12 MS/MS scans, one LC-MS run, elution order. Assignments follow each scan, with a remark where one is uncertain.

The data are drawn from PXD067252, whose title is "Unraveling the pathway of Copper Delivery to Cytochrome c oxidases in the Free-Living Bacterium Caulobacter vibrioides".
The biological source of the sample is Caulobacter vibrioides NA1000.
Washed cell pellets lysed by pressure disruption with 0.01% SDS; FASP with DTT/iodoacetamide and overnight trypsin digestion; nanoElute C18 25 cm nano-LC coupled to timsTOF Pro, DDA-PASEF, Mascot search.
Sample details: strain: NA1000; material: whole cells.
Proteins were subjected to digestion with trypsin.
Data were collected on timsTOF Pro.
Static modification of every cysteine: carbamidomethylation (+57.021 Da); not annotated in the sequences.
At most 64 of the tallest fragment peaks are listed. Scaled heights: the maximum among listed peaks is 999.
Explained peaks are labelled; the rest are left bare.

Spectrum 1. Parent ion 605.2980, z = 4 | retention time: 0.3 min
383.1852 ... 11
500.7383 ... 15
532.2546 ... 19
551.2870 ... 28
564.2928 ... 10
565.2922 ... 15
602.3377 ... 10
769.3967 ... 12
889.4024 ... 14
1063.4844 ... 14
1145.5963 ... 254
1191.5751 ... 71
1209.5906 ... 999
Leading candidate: unknown

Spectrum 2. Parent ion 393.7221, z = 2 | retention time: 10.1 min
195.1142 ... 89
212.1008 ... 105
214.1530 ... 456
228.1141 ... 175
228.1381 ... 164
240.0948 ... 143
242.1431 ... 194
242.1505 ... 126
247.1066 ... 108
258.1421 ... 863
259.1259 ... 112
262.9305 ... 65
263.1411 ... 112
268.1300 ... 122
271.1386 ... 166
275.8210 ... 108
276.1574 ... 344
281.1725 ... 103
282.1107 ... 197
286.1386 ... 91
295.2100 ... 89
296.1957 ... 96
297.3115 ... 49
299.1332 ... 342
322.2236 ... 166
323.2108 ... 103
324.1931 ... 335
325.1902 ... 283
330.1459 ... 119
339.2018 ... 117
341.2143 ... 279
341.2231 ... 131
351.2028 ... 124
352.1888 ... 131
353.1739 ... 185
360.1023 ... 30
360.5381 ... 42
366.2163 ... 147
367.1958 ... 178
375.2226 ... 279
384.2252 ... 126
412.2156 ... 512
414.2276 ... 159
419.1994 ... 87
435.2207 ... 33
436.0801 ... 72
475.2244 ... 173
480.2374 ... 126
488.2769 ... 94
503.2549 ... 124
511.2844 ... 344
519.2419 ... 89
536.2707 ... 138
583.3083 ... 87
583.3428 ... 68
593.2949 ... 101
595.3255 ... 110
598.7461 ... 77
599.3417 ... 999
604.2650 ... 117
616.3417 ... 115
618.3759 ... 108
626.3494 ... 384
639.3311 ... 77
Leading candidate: unknown

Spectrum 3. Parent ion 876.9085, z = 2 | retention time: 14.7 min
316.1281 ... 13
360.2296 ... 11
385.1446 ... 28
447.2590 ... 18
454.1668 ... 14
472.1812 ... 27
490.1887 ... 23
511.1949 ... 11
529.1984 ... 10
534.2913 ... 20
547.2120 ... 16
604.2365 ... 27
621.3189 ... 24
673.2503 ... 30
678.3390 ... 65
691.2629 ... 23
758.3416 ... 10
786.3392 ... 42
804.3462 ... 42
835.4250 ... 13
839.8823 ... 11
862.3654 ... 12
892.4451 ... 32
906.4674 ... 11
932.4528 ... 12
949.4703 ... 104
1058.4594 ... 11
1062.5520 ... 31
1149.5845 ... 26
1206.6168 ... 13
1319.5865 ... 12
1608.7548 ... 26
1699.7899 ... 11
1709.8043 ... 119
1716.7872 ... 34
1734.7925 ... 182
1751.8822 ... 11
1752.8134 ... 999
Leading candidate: none found

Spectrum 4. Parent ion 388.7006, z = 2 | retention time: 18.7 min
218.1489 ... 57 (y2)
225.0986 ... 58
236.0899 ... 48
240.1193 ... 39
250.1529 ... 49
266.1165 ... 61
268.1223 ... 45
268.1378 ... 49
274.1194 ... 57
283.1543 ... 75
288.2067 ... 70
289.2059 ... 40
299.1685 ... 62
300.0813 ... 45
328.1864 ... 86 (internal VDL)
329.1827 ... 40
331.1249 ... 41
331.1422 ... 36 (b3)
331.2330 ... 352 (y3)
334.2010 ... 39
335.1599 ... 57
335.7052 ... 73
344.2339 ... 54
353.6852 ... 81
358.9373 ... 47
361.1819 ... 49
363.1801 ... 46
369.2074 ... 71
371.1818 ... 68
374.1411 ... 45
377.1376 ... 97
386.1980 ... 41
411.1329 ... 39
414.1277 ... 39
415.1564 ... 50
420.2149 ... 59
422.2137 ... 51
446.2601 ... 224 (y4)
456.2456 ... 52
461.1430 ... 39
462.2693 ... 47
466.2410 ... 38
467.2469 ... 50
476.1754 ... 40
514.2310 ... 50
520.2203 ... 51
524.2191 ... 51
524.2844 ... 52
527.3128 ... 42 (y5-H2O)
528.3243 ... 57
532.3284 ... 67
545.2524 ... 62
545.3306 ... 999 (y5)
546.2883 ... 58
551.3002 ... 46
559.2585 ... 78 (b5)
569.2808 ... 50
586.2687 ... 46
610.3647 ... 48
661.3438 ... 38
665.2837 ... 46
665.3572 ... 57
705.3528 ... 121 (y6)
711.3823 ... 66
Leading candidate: ACVDLAK (confidence 0.75)

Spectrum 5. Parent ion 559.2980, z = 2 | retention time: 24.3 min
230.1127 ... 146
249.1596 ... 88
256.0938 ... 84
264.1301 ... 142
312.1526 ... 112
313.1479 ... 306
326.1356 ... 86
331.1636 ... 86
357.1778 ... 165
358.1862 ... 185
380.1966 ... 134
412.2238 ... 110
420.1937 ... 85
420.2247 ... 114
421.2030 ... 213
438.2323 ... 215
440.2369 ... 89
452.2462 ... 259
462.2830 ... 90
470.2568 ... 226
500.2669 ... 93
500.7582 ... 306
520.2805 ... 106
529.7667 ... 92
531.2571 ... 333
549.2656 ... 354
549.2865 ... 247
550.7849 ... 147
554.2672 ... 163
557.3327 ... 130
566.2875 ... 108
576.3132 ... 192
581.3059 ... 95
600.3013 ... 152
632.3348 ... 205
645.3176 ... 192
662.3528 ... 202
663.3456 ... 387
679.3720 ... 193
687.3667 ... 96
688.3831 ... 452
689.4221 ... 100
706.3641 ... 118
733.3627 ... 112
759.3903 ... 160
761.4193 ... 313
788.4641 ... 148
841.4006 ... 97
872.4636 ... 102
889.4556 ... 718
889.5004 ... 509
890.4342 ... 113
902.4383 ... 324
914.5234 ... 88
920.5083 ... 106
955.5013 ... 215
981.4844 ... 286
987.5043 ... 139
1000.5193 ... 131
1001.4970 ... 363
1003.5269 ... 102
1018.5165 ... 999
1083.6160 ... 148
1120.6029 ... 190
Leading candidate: unassigned

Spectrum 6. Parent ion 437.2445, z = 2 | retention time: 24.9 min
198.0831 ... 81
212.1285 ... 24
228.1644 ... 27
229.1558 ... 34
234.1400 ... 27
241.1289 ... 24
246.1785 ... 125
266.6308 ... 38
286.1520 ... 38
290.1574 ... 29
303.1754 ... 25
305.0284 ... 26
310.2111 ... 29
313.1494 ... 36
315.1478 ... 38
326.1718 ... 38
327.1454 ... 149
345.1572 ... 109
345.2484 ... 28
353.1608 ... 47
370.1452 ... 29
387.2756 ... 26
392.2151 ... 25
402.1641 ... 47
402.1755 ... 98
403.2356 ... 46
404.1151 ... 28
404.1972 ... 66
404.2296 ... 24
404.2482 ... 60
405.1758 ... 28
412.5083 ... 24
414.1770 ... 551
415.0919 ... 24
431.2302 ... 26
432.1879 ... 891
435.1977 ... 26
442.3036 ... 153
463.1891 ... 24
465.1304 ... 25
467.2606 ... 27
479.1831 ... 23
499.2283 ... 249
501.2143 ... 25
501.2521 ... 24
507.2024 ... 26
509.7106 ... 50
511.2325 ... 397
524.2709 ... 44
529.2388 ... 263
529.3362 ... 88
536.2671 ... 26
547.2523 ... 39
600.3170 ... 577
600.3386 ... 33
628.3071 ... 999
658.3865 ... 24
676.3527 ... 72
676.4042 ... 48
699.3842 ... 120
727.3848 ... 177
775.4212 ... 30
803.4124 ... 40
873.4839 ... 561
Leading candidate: unidentified

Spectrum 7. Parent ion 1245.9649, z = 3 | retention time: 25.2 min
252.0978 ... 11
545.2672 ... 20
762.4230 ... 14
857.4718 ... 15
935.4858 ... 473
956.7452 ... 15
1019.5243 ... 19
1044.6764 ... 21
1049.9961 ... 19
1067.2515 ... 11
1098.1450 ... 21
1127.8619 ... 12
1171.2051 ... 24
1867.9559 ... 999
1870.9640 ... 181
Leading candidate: no peptide assigned

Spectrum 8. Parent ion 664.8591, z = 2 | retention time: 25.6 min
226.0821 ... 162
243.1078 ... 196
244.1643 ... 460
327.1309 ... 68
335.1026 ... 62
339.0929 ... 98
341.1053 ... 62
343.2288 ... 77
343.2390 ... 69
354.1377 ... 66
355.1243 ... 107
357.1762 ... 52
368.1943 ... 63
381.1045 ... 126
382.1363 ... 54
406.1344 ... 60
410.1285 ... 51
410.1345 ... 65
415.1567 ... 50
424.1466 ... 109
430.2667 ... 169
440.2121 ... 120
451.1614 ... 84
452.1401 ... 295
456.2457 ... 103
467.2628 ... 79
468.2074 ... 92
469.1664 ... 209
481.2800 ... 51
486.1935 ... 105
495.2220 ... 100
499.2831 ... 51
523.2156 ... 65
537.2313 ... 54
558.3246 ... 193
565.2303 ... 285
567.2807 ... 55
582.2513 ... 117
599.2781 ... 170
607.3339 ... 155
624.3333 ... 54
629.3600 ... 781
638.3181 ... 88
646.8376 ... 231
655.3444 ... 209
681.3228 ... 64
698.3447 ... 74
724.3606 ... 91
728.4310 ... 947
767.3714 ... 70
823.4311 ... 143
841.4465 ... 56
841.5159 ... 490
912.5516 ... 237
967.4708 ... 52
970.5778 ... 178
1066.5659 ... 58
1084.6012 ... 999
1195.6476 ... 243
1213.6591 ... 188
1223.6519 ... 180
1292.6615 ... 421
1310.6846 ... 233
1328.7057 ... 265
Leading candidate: no confident match

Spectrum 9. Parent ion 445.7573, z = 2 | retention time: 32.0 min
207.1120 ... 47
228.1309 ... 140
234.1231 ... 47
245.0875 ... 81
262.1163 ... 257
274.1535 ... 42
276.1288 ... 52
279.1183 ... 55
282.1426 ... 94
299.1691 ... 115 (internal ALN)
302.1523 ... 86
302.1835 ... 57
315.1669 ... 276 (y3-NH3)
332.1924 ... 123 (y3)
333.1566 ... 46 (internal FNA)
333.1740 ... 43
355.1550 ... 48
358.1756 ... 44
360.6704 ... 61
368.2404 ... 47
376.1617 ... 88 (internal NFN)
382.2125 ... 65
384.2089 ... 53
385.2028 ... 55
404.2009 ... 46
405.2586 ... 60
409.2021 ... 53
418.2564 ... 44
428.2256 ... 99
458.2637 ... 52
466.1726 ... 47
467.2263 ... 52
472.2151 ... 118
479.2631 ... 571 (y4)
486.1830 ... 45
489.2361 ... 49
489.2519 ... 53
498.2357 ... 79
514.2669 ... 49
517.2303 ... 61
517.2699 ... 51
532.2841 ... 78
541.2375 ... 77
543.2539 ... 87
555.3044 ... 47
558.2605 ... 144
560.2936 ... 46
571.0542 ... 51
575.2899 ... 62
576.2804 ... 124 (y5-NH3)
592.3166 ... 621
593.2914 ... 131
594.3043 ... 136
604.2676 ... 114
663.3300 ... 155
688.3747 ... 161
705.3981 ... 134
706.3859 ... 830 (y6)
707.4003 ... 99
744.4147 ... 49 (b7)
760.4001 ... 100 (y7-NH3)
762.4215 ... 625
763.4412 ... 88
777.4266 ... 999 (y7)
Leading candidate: IALNFNAK (confidence 0.90)
Explained intensity: 39%
Bonds covered: 5 of 7
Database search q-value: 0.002

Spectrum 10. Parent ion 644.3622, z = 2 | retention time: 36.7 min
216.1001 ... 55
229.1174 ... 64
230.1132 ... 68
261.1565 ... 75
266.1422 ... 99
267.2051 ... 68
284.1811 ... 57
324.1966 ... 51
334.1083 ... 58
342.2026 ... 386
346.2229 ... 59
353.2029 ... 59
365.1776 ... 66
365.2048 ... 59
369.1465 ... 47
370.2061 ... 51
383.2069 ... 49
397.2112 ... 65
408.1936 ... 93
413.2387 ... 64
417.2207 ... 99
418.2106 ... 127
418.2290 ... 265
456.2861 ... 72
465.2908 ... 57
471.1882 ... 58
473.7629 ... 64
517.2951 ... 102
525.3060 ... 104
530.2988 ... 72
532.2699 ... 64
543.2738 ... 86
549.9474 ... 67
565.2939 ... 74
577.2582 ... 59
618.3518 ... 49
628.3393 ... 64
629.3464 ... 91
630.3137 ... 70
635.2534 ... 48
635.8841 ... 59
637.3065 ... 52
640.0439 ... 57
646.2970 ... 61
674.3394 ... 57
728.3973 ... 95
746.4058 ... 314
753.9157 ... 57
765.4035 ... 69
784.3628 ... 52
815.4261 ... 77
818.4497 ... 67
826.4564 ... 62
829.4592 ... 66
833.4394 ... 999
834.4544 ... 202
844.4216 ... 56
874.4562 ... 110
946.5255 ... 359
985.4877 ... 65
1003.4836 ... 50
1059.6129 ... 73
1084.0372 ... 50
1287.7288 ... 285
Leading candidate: not identified

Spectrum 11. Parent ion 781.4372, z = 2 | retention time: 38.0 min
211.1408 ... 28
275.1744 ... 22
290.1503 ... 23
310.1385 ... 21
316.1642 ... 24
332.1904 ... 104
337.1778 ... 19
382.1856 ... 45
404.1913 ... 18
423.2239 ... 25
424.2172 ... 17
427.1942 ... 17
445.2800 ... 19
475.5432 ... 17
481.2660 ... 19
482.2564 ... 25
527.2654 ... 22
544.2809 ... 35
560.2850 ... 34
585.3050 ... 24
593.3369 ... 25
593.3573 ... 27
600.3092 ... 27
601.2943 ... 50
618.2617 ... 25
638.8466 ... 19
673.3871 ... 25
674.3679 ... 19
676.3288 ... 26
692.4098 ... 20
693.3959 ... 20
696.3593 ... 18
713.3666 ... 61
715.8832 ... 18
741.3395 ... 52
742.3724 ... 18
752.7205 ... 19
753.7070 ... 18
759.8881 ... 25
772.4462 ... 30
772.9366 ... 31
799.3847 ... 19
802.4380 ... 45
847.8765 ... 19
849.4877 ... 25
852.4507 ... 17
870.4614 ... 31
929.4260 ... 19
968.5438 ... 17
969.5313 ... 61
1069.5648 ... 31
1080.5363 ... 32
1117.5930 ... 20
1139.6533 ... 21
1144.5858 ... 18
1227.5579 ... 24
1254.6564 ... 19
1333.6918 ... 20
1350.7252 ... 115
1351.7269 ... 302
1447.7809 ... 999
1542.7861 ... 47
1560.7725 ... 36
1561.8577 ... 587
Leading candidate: no confident match

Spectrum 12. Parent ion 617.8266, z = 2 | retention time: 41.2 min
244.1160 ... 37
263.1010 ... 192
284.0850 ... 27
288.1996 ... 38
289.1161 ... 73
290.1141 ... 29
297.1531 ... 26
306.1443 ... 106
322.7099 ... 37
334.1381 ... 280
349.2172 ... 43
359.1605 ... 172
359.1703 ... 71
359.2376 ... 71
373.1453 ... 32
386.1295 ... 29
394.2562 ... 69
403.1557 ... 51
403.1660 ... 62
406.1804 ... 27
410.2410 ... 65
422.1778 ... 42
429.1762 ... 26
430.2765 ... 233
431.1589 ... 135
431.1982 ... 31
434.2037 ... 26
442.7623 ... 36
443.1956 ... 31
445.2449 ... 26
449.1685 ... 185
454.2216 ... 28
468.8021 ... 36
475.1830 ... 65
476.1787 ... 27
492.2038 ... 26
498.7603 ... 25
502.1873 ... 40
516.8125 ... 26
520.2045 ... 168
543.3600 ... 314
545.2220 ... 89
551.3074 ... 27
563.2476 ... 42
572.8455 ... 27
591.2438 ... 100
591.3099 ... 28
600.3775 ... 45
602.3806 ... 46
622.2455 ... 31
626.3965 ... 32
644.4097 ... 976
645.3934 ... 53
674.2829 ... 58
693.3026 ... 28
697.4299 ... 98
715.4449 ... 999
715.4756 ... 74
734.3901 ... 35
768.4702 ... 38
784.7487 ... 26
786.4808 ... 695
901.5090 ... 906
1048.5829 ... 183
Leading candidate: unknown